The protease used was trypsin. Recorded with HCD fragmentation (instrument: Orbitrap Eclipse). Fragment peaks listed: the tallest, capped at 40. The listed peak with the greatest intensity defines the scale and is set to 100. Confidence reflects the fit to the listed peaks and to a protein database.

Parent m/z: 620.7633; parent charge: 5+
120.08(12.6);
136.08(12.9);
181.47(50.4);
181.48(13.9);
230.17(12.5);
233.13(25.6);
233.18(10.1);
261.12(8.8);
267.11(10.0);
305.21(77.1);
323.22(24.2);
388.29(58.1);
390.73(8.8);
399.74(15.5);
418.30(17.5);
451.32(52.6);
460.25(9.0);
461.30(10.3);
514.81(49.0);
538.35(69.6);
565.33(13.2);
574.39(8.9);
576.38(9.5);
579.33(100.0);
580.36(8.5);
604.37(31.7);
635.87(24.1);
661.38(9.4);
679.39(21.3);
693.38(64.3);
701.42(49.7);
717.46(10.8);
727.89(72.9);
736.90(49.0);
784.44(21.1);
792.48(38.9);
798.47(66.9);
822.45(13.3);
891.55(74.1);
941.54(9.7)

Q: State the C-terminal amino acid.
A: Lysine [K].

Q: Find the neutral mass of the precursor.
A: 3098.780 Da. Working: subtract the proton mass 1.00728 from the m/z, then multiply by 5.

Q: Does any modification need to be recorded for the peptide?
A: Yes, a TMTpro tag on the N-terminus, a TMTpro tag on K16 and a TMTpro tag on K20.

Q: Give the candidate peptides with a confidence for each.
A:
- [+304.2071]-LSSSIVHEIDSILGNK[+304.2071]PYSK[+304.2071] (prob. 0.99)

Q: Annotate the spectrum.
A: y1 451.32 | y2 538.35 | y3 701.42 | y4 798.47 | y4++ 399.74 | b1 418.30 | b4 679.39 | b5 792.48 | b6 891.55 | b7++ 514.81 | b8++ 579.33 | b9++ 635.87 | b10++ 693.38 | b11++ 736.90 | y4-H2O++ 390.73 | b4-H2O 661.38 | b11-H2O++ 727.89 | b12-H2O++ 784.44 | int. PY-CO 233.13 | int. PY 261.12 | int. HE 267.11 | int. GNK[+304.2071] 604.37 | int. LGNK[+304.2071] 717.46 | imm. Y 136.08 | whole tag 305.21

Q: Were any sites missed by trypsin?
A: Zero.